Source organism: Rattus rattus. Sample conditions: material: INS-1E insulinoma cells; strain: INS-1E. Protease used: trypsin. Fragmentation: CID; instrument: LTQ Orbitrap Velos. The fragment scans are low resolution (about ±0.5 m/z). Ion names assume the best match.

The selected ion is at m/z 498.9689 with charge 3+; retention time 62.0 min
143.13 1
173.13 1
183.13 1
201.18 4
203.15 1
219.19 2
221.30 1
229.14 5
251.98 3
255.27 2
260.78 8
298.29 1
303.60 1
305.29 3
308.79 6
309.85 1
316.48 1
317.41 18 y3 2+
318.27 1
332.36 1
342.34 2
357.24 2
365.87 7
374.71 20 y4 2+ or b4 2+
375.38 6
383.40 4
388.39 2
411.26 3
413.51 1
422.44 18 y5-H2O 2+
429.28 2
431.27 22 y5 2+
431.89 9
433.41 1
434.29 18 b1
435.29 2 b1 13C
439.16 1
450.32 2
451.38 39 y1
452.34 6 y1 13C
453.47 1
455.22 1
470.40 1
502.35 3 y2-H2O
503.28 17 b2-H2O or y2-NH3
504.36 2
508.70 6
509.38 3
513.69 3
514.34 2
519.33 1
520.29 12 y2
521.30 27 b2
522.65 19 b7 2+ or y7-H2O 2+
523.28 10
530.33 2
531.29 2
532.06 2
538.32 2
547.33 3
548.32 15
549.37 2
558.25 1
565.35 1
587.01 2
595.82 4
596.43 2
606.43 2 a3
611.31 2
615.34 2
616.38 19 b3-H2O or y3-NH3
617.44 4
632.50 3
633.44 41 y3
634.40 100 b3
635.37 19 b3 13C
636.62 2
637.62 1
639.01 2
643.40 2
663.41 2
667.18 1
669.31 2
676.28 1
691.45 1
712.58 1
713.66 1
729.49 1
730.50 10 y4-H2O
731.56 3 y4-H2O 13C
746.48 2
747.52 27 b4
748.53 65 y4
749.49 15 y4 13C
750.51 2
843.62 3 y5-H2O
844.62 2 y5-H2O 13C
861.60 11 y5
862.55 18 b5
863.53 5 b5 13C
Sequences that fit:
  [iTRAQ8plex]-ESILDLS[Dehydrated]K[iTRAQ8plex] [90%]
PTMs: an iTRAQ 8-plex tag on the N-terminus, dehydration on S7 and an iTRAQ 8-plex tag on K8; Calculated monoisotopic mass: 1493.8915 Da; Precursor error: -4.4 ppm; Explained intensity: 74%; Backbone bonds with an ion: 7 of 7; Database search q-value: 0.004; Observed mass: 1493.885 Da; Residues the ladder does not order: none